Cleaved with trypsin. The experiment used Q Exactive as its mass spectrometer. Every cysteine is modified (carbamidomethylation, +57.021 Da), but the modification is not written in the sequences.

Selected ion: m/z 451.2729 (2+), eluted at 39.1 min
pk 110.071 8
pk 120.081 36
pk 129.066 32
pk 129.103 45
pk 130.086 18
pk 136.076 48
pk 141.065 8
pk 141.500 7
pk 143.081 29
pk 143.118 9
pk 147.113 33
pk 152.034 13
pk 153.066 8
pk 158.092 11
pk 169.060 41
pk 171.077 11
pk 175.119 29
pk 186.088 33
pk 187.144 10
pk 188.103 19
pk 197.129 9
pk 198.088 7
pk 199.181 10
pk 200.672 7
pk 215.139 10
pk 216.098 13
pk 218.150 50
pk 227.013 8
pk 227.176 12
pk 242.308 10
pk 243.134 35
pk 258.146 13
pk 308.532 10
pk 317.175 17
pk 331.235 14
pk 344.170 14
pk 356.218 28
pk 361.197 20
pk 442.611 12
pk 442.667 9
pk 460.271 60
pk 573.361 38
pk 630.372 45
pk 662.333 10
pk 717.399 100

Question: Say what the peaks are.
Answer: y1 +K at 147.113; y2 +A at 218.150; y3 +I at 331.235; y5 +IE at 573.361; b2 +NT at 216.098; y1-H2O at 129.103; y1-NH3 at 130.086; b2-H2O at 198.088; a2 at 188.103; int IIE at 356.218

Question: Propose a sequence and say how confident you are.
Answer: NTIIEIAK
Est. probability: 99%
Not ruled out: none

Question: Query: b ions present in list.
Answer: b2.

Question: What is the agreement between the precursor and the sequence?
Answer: Theory gives m/z 451.2713; the error is then +3.6 ppm.